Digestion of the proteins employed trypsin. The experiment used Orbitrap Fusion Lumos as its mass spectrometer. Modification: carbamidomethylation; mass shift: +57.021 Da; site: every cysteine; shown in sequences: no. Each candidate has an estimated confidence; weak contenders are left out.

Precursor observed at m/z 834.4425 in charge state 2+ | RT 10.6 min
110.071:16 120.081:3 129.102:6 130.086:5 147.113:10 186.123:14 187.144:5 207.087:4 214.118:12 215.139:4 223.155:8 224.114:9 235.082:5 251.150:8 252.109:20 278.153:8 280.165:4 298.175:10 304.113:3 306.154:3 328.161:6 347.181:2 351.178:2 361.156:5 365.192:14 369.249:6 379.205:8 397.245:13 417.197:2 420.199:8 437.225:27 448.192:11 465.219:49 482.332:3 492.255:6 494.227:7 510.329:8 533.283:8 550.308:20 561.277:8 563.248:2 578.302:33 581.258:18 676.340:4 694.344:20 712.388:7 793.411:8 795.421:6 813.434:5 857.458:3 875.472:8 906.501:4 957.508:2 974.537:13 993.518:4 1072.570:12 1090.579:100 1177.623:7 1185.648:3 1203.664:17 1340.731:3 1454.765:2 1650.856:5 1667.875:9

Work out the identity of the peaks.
{"y1 +K": 147.113, "y2 +M": 278.153, "y4 +DT": 494.227, "y5 +S": 581.258, "y6 +L": 694.344, "y7 +V": 793.411, "y8 +L": 906.501, "y9 +S": 993.518, "y10 +P": 1090.579, "y11 +L": 1203.664, "y12 +H": 1340.731, "y13 +N": 1454.765, "b2 +NV": 214.118, "b3 +N": 328.161, "b4 +H": 465.219, "b5 +L": 578.302, "b8 +PSL": 875.472, "b9 +V": 974.537, "y1-H2O": 129.102, "y1-NH3": 130.086, "y5-H2O": 563.248, "y10-H2O": 1072.570, "y11-H2O": 1185.648, "b4-NH3": 448.192, "b5-NH3": 561.277, "b8-H2O": 857.458, "b9-NH3": 957.508, "a2": 186.123, "a4": 437.225, "a5": 550.308, "precursor": 1667.875, "int HL-CO": 223.155, "int NH-CO": 224.114, "int HL": 251.150, "int NH": 252.109, "int LPS-H2O": 280.165, "int LPS": 298.175, "int SDT": 304.113, "int VNH": 351.178, "int NHL": 365.192, "int PSLV": 397.245, "int LSDT": 417.197, "int PSLVL": 510.329, "imm. H": 110.071}

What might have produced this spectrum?
NVNHLPSLVLSDTMK (99%)